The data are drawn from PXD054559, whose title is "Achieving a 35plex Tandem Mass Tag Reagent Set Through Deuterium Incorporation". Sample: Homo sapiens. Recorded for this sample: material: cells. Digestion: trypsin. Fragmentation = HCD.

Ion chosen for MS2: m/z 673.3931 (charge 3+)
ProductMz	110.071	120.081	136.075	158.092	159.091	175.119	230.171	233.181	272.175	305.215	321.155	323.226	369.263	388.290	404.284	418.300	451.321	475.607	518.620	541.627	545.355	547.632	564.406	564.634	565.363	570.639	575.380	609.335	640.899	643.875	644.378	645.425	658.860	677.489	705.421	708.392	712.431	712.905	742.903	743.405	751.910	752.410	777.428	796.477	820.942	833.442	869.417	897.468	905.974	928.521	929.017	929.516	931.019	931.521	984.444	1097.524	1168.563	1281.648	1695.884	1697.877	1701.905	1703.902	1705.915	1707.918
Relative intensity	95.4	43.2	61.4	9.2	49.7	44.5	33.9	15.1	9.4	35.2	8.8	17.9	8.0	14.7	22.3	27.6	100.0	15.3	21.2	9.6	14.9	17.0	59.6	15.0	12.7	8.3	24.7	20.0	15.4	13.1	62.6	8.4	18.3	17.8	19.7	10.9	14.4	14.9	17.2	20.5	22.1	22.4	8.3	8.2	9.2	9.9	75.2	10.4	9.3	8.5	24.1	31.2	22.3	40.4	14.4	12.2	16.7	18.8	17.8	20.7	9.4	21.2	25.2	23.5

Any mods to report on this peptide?
Yes. Mods: a TMTpro tag on the N-terminus and a TMTpro tag on K1.

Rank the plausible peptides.
(tmtpro)-K(tmtpro)LALDMEISAYR (0.99)

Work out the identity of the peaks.
y7 at 869.417, immonium Y at 136.075, y1 at 175.119, cleaved tag at 305.215, b5 2+ at 575.380, y5 at 609.335, b7 2+ at 705.421, y11 at 1281.648, y10 at 1168.563, b6 2+ at 640.899, y8 at 984.444, y9 at 1097.524, y1-NH3 at 158.092, y2-NH3 at 321.155, b9-H2O 2+ at 796.477, b1 2+ at 369.263